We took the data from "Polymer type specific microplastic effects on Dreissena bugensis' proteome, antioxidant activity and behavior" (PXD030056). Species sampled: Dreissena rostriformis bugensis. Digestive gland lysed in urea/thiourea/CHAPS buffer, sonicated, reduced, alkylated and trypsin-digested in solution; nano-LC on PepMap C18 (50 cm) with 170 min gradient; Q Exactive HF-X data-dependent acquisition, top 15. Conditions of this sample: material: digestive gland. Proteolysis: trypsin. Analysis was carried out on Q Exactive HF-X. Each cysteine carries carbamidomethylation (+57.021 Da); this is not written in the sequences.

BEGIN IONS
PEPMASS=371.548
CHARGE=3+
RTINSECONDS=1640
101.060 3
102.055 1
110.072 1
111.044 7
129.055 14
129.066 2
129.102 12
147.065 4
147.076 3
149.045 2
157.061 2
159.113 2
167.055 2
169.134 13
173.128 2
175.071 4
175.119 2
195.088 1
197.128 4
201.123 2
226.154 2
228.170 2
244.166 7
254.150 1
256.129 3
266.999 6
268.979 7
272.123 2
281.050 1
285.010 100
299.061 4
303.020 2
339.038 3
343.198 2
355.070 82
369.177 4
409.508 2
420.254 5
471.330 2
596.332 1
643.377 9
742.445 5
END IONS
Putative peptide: SSVPVGDVKPK - 90%
Modified residues: none; Theoretical neutral mass: 1111.6237 Da; Matched intensity: 16%; Cleavages seen: 6 of 10; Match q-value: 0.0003
Ions assigned: 129.102 -> y(1)-H2O, 147.076 -> a(2), 157.061 -> b(2)-H2O, 175.071 -> b(2), 226.154 -> y(2)-H2O, 244.166 -> y(2), 256.129 -> b(3)-H2O, 420.254 -> y(8)^2, 471.330 -> y(4), 643.377 -> y(6), 742.445 -> y(7)